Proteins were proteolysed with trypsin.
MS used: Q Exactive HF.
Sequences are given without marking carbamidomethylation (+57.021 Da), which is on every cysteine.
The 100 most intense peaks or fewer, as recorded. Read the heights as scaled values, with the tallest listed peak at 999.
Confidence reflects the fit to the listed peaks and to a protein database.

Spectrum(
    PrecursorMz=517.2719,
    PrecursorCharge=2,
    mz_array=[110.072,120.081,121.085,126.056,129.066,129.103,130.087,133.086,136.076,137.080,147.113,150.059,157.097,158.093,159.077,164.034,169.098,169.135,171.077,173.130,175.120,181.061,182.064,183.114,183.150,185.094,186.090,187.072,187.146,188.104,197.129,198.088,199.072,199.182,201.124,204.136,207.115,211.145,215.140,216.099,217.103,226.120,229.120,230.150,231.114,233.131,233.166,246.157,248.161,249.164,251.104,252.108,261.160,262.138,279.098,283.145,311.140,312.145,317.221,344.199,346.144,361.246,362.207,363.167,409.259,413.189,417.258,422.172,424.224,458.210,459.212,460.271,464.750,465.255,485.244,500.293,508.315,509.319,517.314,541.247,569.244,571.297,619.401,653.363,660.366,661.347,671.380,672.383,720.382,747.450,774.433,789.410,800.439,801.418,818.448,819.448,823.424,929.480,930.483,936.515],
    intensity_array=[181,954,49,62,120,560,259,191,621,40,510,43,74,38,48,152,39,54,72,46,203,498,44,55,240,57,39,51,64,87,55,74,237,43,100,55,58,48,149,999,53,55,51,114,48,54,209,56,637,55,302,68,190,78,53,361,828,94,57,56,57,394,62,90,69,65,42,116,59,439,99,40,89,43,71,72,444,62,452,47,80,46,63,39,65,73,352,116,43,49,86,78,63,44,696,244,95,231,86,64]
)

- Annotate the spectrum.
  y1 (147.113), y2 (248.161), y3 (361.246), y4 (508.315), y5 (671.380), y6 (818.448), b2 (216.099), b3 (363.167), y1-H2O (129.103), y1-NH3 (130.087), y2-H2O (230.150), y5-H2O (653.363), y6-H2O (800.439), y6-NH3 (801.418), y7-NH3 (929.480), y7-H2O^2+ (464.750), b2-H2O (198.088), b2-NH3 (199.072), b3-NH3 (346.144), a2 (188.104), LT-CO internal (187.146), LT-H2O internal (197.129), LT internal (215.140), FL-CO internal (233.166), FL internal (261.160), FY-CO internal (283.145), FY internal (311.140), FLT-H2O internal (344.199), FLT internal (362.207), YFL internal (424.224), FYF internal (458.210), FYFL internal (571.297), immonium F (120.081), immonium Y (136.076), immonium F isotope (121.085), immonium Y isotope (137.080), b2 isotope (217.103), y2 isotope (249.164), FY internal isotope (312.145), FYF internal isotope (459.212), y7-H2O^2+ isotope (465.255), y4 isotope (509.319), y5 isotope (672.383), y6 isotope (819.448), y7-NH3 isotope (930.483)

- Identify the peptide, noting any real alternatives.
  SQFYFLTK
Match confidence: 0.99

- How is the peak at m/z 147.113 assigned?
  Peak at m/z 147.113, assigned y1: the last residue (K), charge 1+.

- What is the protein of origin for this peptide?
  WD repeat-containing protein 75 (WDR75, Q8IWA0), residues 654 to 661.

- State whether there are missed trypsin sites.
  None present.

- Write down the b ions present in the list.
  b2 and b3.